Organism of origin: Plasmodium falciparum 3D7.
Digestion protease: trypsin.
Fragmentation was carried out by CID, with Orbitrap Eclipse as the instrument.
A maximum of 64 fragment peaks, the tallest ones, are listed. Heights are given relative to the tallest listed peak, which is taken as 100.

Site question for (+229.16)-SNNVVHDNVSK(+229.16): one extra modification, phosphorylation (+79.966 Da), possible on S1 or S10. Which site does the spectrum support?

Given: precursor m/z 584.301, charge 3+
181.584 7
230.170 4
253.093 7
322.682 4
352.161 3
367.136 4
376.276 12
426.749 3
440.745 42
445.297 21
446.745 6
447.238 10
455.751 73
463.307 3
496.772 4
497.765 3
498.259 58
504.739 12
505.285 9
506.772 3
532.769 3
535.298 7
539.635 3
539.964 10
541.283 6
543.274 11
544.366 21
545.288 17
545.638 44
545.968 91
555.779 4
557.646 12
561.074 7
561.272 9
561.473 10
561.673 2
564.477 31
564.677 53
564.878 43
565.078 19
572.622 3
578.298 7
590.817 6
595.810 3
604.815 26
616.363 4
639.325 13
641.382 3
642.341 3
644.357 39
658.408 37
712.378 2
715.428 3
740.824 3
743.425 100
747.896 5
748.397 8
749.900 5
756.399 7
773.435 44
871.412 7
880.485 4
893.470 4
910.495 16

The peptide is (+229.16)-SNNVVHDNVS(+79.97)K(+229.16); the site is S10. Localization to S10 is in line with b6^2+ at 440.745, b7^2+ at 498.259 and b5 at 743.425; localization to S1 is not.

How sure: 0.99
Fragment matches:
- b5, 743.425
- y6-98^2+, 455.751
- b7^2+, 498.259
- y5-98, 773.435
- b6^2+, 440.745
- b4, 644.357
- y4-98, 658.408
- b9^2+, 604.815
- y3-98, 544.366
- y2-98, 445.297
- b3, 545.288
- y6-98, 910.495
- b10-98^2+, 639.325
- y6^2+, 504.739
- y1, 376.276
- y2, 543.274
- y7-98^2+, 505.285
- precursor-18^3+, 578.298
- internal HD, 253.093
- y5, 871.412
- cleaved tag, 230.170
- internal HDN, 367.136
- a4, 616.363
- b6, 880.485
- a5, 715.428
- internal VHD, 352.161
- b9-18^2+, 595.810
- y3, 642.341